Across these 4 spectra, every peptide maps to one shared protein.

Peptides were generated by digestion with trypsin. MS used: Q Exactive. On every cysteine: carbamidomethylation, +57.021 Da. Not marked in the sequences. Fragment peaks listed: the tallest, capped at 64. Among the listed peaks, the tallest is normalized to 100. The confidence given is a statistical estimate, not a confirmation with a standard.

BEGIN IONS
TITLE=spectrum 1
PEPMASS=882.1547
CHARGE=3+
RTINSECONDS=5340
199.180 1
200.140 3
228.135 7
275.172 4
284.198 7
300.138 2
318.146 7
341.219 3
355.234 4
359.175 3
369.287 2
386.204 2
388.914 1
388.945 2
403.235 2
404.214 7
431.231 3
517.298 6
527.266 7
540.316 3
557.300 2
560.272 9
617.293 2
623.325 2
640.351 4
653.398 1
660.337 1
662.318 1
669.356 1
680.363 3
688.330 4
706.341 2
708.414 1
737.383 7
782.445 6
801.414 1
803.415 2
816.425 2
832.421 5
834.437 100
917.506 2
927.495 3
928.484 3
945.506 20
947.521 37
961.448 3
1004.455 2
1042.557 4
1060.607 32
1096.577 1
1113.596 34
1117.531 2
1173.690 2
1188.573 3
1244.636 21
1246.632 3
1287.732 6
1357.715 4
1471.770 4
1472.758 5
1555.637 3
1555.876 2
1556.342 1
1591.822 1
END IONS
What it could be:
1. IGLIAGQEYPAMLNIILPGYLEGAK, 98%
Matched peaks: y2-H2O (200.140), int. LN (228.135), y3 (275.172), b3 (284.198), int. PAM (300.138), int. PGY (318.146), int. LNI (341.219), int. GLIA (355.234), int. MLN (359.175), y4-H2O (386.204), y4 (404.214), int. LPGY (431.231), y5 (517.298), int. PAMLN (527.266), int. PGYLE (560.272), int. PGYLEG (617.293), int. PAMLNI (640.351), b7 (653.398), y6 (680.363), y7 (737.383), b8 (782.445), y8-H2O (816.425), y8 (834.437), a9 (917.506), b9-H2O (927.495), b9-NH3 (928.484), b9 (945.506), y9 (947.521), b10 (1042.557), y10 (1060.607), b11-NH3 (1096.577), b11 (1113.596), y11 (1173.690), b12 (1244.636), y12 (1287.732), b13 (1357.715), b14 (1471.770)

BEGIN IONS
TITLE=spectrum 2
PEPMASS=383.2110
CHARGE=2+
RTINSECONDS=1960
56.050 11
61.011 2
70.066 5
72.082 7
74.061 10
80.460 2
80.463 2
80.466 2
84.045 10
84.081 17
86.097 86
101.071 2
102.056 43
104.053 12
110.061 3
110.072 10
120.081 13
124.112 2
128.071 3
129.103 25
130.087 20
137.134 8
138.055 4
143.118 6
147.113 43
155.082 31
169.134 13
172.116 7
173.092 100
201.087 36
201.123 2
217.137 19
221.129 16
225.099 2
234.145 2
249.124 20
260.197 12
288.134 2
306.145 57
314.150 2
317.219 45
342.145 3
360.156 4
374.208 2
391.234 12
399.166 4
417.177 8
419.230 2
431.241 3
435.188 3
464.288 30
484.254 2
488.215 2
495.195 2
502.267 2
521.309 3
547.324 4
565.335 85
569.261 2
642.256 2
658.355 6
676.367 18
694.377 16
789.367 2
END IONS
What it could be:
1. AETFGIK, 99%
Matched peaks: imm(T) (74.061), imm(E-H2O) (84.045), imm(K-NH3) (84.081), imm(L/I) (86.097), imm(E) (102.056), imm(F) (120.081), y1-H2O (129.103), y1-NH3 (130.087), y1 (147.113), a2 (173.092), b2 (201.087), int. TF-CO (221.129), int. TF (249.124), y2 (260.197), int. TFG-H2O (288.134), int. TFG (306.145), y3 (317.219), precursor-H2O++ (374.208), int. TFGI (419.230), int. ETFG (435.188), y4 (464.288), b5-H2O (488.215), y5-H2O (547.324), y5 (565.335), y6-H2O (676.367), y6 (694.377)

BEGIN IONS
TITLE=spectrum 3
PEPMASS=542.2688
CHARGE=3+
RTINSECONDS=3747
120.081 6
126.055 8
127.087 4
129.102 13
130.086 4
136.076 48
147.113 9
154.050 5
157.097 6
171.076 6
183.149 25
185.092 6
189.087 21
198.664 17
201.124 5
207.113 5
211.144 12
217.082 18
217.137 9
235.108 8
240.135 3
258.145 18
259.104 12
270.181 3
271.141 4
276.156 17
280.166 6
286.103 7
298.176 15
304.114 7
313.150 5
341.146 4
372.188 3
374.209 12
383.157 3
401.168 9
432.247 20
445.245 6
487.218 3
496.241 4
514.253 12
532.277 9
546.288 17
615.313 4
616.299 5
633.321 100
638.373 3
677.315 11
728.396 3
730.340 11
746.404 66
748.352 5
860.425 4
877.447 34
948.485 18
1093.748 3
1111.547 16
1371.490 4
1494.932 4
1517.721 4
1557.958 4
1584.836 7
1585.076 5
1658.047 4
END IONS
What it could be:
1. SESPIYAMLSNGVEK, 99%
Matched peaks: y1-H2O (129.102), y1-NH3 (130.086), imm(Y) (136.076), y1 (147.113), int. GV (157.097), int. PI-CO (183.149), int. SP (185.092), a2 (189.087), int. LS (201.124), int. YA-CO (207.113), int. PI (211.144), b2 (217.082), int. YA (235.108), y2-H2O (258.145), int. SNG (259.104), int. NGV (271.141), y2 (276.156), int. SPI-H2O (280.166), b3-H2O (286.103), int. SPI (298.176), b3 (304.114), int. LSNG (372.188), int. PIY (374.209), b4-H2O (383.157), b4 (401.168), y4 (432.247), int. PIYA (445.245), b5-H2O (496.241), b5 (514.253), y5 (546.288), y6-H2O (615.313), y6-NH3 (616.299), y6 (633.321), b6 (677.315), y7-H2O (728.396), b7-H2O (730.340), y7 (746.404), b7 (748.352), y8-NH3 (860.425), y8 (877.447), y9 (948.485), y10 (1111.547)

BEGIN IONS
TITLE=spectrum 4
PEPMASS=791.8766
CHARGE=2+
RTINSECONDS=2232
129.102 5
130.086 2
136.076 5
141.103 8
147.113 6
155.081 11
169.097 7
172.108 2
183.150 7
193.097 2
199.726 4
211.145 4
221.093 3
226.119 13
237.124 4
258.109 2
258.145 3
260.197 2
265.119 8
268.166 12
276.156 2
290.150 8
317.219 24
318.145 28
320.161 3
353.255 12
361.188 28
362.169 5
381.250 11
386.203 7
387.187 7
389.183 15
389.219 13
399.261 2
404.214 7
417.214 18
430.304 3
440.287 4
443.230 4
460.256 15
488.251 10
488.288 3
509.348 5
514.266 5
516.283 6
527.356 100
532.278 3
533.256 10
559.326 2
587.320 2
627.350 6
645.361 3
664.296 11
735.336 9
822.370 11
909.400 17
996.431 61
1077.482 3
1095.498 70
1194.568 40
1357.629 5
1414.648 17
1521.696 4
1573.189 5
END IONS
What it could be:
1. APGYVVSSSAMEQEK, 99%
Matched peaks: y1-H2O (129.102), y1-NH3 (130.086), imm(Y) (136.076), a2 (141.103), y1 (147.113), int. PG (155.081), b2 (169.097), int. GY-CO (193.097), int. GY (221.093), b3 (226.119), int. EQ (258.109), y2-H2O (258.145), y2 (276.156), int. PGY (318.145), int. GYV (320.161), a4 (361.188), y3-H2O (386.203), y3-NH3 (387.187), b4 (389.183), y3 (404.214), int. PGYV (417.214), a5 (460.256), b5 (488.251), int. PGYVV (516.283), y4 (533.256), a6 (559.326), b6 (587.320), y5 (664.296), y6 (735.336), y7 (822.370), y8 (909.400), y9 (996.431), y10-H2O (1077.482), y10 (1095.498), y11 (1194.568), y12 (1357.629), y13 (1414.648)

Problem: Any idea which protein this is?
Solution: BMP family ABC transporter substrate-binding protein (tpn, A0A0B7GZX0, Treponema phagedenis).

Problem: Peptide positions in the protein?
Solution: SESPIYAMLSNGVEK (40-54), IGLIAGQEYPAMLNIILPGYLEGAK (166-190), APGYVVSSSAMEQEK (260-274), AETFGIK (293-299).

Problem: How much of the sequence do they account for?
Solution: 62/343 residues (18%).